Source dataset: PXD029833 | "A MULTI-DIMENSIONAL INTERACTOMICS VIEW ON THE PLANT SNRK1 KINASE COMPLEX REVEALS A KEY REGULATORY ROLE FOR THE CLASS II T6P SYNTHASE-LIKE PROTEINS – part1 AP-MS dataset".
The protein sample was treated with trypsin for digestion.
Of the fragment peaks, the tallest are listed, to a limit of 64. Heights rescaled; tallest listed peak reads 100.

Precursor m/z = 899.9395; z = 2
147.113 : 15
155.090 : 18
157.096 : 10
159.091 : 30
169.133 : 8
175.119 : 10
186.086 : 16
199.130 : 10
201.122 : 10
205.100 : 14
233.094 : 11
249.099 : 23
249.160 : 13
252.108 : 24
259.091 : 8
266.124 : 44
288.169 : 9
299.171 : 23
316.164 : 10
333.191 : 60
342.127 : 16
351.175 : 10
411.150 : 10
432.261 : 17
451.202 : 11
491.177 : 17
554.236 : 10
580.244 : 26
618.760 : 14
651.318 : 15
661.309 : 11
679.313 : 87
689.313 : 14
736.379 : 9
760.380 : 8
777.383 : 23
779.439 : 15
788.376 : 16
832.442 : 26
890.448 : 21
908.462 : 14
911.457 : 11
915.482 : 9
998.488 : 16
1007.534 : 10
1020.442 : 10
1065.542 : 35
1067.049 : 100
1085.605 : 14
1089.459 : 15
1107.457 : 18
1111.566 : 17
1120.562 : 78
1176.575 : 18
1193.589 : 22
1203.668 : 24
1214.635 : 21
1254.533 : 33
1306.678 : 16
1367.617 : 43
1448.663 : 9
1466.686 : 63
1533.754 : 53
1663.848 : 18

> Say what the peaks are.
y1: 147.113
imm W: 159.091
int. QG: 186.086
b2-17: 249.099
b2: 266.124
y2-17: 316.164
y2: 333.191
int. PED: 342.127
y3: 432.261
b4: 451.202
b10^2: 554.236
b5: 580.244
b11-18^2: 618.760
a6: 651.318
b6: 679.313
int. PEDSFL: 689.313
y6: 779.439
b9: 1020.442
b10-18: 1089.459
b10: 1107.457
y9: 1120.562
b11: 1254.533
b12: 1367.617
b13-18: 1448.663
b13: 1466.686
y13: 1533.754

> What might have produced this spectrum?
1. HQGQEVPEDSFLVWK	near certain, 99%

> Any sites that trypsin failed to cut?
Count: 0.